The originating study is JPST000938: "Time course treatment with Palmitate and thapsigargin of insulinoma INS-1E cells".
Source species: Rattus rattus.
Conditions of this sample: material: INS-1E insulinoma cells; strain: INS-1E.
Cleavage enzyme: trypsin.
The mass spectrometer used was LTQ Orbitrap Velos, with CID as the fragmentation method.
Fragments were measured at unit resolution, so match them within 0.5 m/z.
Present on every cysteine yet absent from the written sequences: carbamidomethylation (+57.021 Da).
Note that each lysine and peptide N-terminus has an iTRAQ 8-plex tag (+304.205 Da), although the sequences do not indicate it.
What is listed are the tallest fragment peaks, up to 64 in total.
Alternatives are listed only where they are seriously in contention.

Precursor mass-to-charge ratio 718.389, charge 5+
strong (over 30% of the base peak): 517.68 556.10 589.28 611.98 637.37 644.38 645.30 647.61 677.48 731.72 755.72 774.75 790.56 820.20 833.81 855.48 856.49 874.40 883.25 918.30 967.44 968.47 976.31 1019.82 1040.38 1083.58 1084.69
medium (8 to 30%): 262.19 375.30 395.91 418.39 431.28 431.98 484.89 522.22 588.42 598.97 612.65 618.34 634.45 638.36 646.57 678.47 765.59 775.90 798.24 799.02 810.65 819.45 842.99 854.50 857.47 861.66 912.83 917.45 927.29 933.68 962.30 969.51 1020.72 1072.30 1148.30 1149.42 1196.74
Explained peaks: 262.19 -> y2; 375.30 -> y3; 522.22 -> y4; 637.37 -> y5; 855.48 -> y7; 968.47 -> y8; 484.89 -> y8^2; 1083.58 -> y9; 598.97 -> y10^2; 634.45 -> y11^2; 755.72 -> y13^2; 819.45 -> y14^2; 912.83 -> y16^2; 962.30 -> y17^2; 1019.82 -> y18^2; 1148.30 -> y20^2; 933.68 -> y22^3; 418.39 -> b1; 677.48 -> b4; 790.56 -> b5; 861.66 -> b6; 647.61 -> b7^2; 833.81 -> b10^2; 883.25 -> b11^2; 976.31 -> b13^2; 1040.38 -> b14^2; 810.65 -> y14-H2O^2; 588.42 -> b3-H2O; 1196.74 -> b17^2 or y10; 638.36 -> y5 M+1; 678.47 -> b4 M+1; 856.49 -> y7 M+1; 969.51 -> y8 M+1; 1084.69 -> y9 M+1
Peptide: LTSAIAKQEDVSVQLEALDIM(ox)ADM(ox)LSR
Conf.: confident, 99%
PTMs: oxidation on M21 and oxidation on M24
Molecular formula: C139[13C]14H263N39[15N]2O52S2
Intensity explained: 56%
Bond coverage: 19 of 26
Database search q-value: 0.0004
From protein: Cullin-associated NEDD8-dissociated protein 1 (Cand1, P97536)
Residues: 138-164
Observed mass: 3586.909 Da